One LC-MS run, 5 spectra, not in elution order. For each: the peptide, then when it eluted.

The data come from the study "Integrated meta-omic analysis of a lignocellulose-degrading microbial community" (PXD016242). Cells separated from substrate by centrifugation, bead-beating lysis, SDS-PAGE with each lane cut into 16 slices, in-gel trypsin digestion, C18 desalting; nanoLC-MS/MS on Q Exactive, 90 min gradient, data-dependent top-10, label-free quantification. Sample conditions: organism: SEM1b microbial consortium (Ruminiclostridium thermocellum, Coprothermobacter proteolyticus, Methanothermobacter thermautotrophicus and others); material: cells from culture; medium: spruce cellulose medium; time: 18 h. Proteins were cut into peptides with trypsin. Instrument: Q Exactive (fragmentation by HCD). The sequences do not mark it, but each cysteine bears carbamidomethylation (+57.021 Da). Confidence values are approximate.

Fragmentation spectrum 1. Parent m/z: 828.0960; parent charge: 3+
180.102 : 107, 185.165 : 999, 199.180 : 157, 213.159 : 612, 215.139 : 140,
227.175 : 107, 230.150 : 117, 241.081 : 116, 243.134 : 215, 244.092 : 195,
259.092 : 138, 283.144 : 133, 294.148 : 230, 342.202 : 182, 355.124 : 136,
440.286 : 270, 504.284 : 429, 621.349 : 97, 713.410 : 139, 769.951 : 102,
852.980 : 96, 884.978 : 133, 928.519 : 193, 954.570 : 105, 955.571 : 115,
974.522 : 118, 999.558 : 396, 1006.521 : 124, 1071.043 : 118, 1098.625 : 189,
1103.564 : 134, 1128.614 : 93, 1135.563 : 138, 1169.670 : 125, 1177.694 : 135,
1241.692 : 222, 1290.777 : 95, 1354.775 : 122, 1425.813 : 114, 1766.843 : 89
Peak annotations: 185.165 [a2], 199.180 [IL-CO internal], 213.159 [b2], 215.139 [LE-CO internal], 227.175 [IL internal], 230.150 [y2-CH4SO], 241.081 [EE-H2O internal], 243.134 [LE internal], 244.092 [EN internal], 259.092 [EE internal], 294.148 [y2], 342.202 [b3], 440.286 [y4-CH4SO], 504.284 [y4], 621.349 [y10++], 713.410 [y12++], 769.951 [y13++], 852.980 [y15-CH4SO++], 884.978 [y15++], 974.522 [y17-CH4SO++], 999.558 [y8], 1006.521 [y17++], 1071.043 [y18++], 1103.564 [y19-CH4SO++], 1128.614 [y9], 1135.563 [y19++], 1177.694 [y10-CH4SO], 1241.692 [y10], 1290.777 [y11-CH4SO], 1354.775 [y11], 1425.813 [y12]
Match: VLEENEDDLAILERPLEPLM[+15.9949]K
Probability correct: 99%
Other contenders: none
Eluted at 37.2 min

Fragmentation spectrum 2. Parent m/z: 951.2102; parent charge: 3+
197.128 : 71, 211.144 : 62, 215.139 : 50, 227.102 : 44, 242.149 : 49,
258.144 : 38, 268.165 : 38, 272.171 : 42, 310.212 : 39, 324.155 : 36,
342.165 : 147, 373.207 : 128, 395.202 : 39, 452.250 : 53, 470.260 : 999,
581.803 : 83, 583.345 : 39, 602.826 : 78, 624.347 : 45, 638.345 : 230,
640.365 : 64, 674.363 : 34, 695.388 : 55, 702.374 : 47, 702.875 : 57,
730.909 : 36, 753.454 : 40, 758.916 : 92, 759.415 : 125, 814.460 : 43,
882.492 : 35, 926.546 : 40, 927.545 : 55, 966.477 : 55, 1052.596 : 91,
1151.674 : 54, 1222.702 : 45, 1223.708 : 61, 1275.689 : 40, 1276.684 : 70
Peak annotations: 197.128 [PV internal], 211.144 [b2], 227.102 [PE internal], 242.149 [LAG internal], 258.144 [y2-H2O], 268.165 [PGI internal], 310.212 [b3], 324.155 [PPE internal], 373.207 [y3], 452.250 [y4-H2O], 470.260 [y4], 583.345 [y5], 602.826 [b11++], 638.345 [b12++], 640.365 [y6], 753.454 [y7], 758.916 [b15++], 759.415 [b15++ isotope], 882.492 [y8], 927.545 [b9], 1052.596 [y10], 1151.674 [y11], 1222.702 [y12], 1223.708 [y12 isotope], 1275.689 [b12]
Match: IPVPGIHNVYNALAGIAVGIELGIPPEK
Probability correct: 99%
Other contenders: none
Eluted at 56.9 min

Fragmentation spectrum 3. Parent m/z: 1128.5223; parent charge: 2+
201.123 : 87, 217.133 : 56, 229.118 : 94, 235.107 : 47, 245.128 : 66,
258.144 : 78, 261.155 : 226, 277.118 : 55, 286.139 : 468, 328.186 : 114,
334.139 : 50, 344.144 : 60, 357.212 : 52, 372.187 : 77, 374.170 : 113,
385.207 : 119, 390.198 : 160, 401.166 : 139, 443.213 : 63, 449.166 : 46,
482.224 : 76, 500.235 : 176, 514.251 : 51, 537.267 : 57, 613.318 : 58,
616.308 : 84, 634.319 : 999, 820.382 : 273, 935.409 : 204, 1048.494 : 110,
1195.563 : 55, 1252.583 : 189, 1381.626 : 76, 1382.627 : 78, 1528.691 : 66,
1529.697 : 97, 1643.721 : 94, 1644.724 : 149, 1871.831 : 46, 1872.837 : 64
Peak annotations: 201.123 [DI-CO internal], 217.133 [PF-CO internal], 229.118 [DI internal], 245.128 [PF internal], 258.144 [a3], 261.155 [y3], 277.118 [FE internal], 286.139 [b3], 328.186 [DIV internal], 334.139 [FEG internal], 344.144 [DID internal], 357.212 [a4], 372.187 [y4-H2O], 374.170 [EPF internal], 385.207 [b4], 390.198 [y4], 443.213 [DIVD internal], 449.166 [DFEG internal], 482.224 [b5-H2O], 500.235 [b5], 537.267 [y5], 613.318 [b6], 616.308 [y6-H2O], 634.319 [y6], 820.382 [y8], 935.409 [y9], 1048.494 [y10], 1195.563 [y11], 1252.583 [y12], 1381.626 [y13], 1382.627 [y13 isotope], 1528.691 [y14], 1529.697 [y14 isotope], 1643.721 [y15], 1644.724 [y15 isotope], 1871.831 [y17], 1872.837 [y17 isotope]
Match: GDIVDIDFEGFIDGEPFEGGK
Probability correct: 99%
Other contenders: none
Eluted at 56.8 min

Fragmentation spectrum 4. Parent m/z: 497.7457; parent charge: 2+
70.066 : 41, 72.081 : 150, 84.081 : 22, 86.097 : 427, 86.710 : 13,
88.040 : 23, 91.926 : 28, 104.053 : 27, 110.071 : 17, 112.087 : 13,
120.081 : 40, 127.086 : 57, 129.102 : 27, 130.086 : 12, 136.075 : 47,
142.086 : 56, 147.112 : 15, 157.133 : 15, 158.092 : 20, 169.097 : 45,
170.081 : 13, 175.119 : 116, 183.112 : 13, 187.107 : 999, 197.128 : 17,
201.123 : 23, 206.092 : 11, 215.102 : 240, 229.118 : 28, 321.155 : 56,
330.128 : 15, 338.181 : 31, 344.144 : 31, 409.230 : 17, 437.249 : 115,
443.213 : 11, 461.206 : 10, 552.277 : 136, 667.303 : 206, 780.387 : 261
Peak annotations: 72.081 [immonium V], 86.097 [immonium L/I], 88.040 [a1], 112.087 [immonium R-NH3], 136.075 [immonium Y], 158.092 [y1-NH3], 175.119 [y1], 187.107 [a2], 201.123 [LD-CO internal], 215.102 [b2], 229.118 [LD internal], 321.155 [y2-NH3], 330.128 [DDV internal], 338.181 [y2], 344.144 [LDD internal], 437.249 [y3], 443.213 [b4], 552.277 [y4], 667.303 [y5], 780.387 [y6]
Match: DVLDDVYR
Probability correct: 99%
Other contenders: none
Eluted at 21.2 min

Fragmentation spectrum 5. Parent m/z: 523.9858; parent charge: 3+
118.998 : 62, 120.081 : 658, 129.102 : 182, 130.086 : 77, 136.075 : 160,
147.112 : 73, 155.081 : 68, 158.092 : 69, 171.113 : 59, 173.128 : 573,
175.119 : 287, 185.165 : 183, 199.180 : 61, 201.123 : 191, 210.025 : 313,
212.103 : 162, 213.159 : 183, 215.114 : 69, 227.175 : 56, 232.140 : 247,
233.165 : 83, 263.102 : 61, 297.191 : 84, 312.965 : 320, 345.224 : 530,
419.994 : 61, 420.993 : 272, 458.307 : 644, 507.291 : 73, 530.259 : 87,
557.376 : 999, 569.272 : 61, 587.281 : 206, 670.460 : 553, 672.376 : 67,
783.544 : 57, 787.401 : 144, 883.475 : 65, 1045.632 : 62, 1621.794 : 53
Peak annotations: 120.081 [immonium F], 155.081 [GP internal], 158.092 [y1-NH3], 171.113 [GL internal], 173.128 [a2], 175.119 [y1], 185.165 [IV-CO internal], 199.180 [II-CO internal], 201.123 [b2], 212.103 [GPG internal], 213.159 [IV internal], 215.114 [y2-NH3], 227.175 [II internal], 232.140 [y2], 263.102 [FD internal], 345.224 [y3], 458.307 [y4], 507.291 [b6-H2O], 530.259 [PGLFD internal], 557.376 [y5], 670.460 [y6], 672.376 [b7], 783.544 [y7], 787.401 [b8], 1045.632 [y9]
Match: TVGPGLFDIIVLLGR
Probability correct: 99%
Other contenders: none
Eluted at 65.7 min